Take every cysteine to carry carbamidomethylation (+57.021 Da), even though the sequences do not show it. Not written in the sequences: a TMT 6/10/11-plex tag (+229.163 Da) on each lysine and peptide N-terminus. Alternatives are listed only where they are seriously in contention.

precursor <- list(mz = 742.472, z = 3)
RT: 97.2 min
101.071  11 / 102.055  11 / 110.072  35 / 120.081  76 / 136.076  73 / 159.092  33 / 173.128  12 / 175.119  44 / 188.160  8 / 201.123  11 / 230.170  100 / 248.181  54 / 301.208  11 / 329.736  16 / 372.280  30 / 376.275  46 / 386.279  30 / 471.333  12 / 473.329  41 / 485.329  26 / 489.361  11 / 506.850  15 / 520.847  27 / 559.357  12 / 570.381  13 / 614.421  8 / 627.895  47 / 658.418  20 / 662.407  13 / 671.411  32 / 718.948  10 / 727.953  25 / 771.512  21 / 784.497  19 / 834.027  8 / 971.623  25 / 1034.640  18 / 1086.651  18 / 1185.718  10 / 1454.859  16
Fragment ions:
173.128  internal-SL-CO
175.119  y1
201.123  internal-SL
230.170  intact tag
301.208  b1
329.736  b2 2+
386.279  b3 2+
485.329  b5 2+
520.847  b6 2+
559.357  y5
570.381  b7 2+
627.895  b8 2+
662.407  b9-H2O 2+
671.411  b9 2+
718.948  b10-H2O 2+
727.953  b10 2+
771.512  y7
784.497  b11 2+
834.027  b12 2+
971.623  y9
1086.651  y10
1185.718  y11
1454.859  y14
Top hit: AKLPTAVDSLLVVTLAR
P(correct): 99%
Molecular formula: C96[13C]8H183N23[15N]2O27 | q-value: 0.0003 | Protein: Peptidoglycan recognition protein 1 (PGLYRP2, E1BH94) | Protein positions: 224-240 | Taxon: Bos taurus

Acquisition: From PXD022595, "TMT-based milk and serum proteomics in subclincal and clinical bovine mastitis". The analysed material came from Bos taurus. Recorded for this sample: material: serum. Proteins were subjected to digestion with trypsin. The data come from Q Exactive.